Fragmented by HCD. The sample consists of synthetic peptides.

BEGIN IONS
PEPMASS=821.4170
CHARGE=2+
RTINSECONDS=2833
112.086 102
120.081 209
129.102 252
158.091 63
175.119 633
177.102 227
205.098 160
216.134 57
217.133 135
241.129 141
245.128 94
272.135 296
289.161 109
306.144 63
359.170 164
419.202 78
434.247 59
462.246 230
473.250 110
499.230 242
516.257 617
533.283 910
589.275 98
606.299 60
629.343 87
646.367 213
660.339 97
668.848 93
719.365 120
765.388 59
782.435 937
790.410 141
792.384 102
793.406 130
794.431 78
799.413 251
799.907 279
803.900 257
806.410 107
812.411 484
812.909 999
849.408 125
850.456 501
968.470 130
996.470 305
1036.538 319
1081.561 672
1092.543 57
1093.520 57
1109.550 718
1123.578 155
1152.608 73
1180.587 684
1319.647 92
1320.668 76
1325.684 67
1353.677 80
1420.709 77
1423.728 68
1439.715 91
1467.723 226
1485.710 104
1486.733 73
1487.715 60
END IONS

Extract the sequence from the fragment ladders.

The neutral mass of the precursor (m/z 821.4170, 2+) is 1640.819 Da.

The y ladder begins at 19.018 (water plus a proton) and is read from the C-terminus:
y1 175.119: +156.101 = R
y2 289.161: +114.042 = N
y4 533.283: +244.122 = possibly F + P, or L/I + M (order not shown)
y5 646.367: +113.084 = L/I
y7 850.456: +204.089 = possibly F + G (order not shown)
y8 1036.538: +186.082 = W
y9 1123.578: +87.040 = S
y10 1180.587: +57.009 = G
MH+ - last y ion: 461.24 = an unresolved gap

b ions, from the N-terminus, starting at a proton (1.007):
b2 205.098: +204.091 = possibly F + G (order not shown)
b3 306.144: +101.046 = T
b4 462.246: +156.102 = R
b6 606.299: +144.053 = possibly G + S (order not shown)
b7 792.384: +186.085 = W
b8 849.408: +57.024 = G
b9 996.470: +147.062 = F
b10 1109.550: +113.080 = L/I
b12 1353.677: +244.127 = possibly F + P, or L/I + M (order not shown)
b13 1467.723: +114.046 = N
MH+ minus water minus the last b ion: 156.09 = R

What the steps support is [204.091]TRGSWGFL[244.127]NR; they leave the rest open. L = Leu or Ile.

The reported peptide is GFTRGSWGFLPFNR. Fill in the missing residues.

GF weighs 204.090, for the gap of 204.091.
PF weighs 244.121, for the gap of 244.127.
The whole peptide comes to 1640.821 Da, against 1640.819 measured.

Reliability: near certain
What each peak is:
ion	m/z
immonium R-NH3	112.09
immonium F	120.08
y1-NH3	158.09
y1	175.12
a2	177.10
b2	205.10
int. PF-CO	217.13
int. PF	245.13
y2-NH3	272.14
y2	289.16
b3	306.14
int. PFN	359.17
y3-NH3	419.20
b4	462.25
y4-NH3	516.26
y4	533.28
b6-NH3	589.28
b6	606.30
y5-NH3	629.34
y5	646.37
y11-NH3++	660.34
y11++	668.85
y12++	719.37
b7	792.38
prec-H2O++	812.41
prec-NH3++	812.91
b8	849.41
y7	850.46
a9	968.47
b9	996.47
y8	1036.54
a10	1081.56
b10	1109.55
y9	1123.58
y10	1180.59
a12	1325.68
b12	1353.68
y12-NH3	1420.71
a13	1439.72
b13	1467.72